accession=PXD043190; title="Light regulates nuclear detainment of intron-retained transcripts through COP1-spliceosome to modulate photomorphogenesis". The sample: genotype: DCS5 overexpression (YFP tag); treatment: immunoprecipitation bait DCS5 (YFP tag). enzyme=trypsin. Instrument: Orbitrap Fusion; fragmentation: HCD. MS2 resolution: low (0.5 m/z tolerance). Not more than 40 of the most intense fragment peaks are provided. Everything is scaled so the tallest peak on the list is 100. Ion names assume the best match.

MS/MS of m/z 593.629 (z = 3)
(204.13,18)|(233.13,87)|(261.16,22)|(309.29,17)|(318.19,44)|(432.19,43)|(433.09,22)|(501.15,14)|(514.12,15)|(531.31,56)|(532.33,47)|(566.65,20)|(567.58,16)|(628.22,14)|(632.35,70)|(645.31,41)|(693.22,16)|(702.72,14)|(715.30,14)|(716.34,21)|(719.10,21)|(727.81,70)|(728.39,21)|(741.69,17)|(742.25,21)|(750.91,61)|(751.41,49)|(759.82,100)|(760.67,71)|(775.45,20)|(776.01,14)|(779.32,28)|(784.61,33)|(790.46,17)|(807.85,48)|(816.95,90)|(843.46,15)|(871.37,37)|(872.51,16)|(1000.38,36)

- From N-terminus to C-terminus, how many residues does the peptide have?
  It contains 16 residues.

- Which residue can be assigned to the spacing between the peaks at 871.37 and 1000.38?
  Measured gap 129.01 versus residue mass 129.04: a match to glutamate (E).

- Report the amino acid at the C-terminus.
  Lysine, written K.

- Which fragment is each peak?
  204.13 is y(2), 233.13 is a(2), 261.16 is y(3) or b(2), 318.19 is y(4), 432.19 is y(5), 501.15 is b(8)^2 or y(14)-18^3, 531.31 is y(6), 632.35 is y(7), 645.31 is b(5), 702.72 is y(13)^2, 750.91 is b(13)-18^2 or y(14)-18^2, 759.82 is y(14)^2 or b(13)^2, 779.32 is y(8), 843.46 is a(7), 871.37 is b(7), 872.51 is b(7) iso1, 1000.38 is b(8)

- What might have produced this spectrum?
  {"FLDRLPEEM(ox)TVNGGGK": "high, 99%"}

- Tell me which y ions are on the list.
  y2, y4, y5, y6, y7, y8 and y13.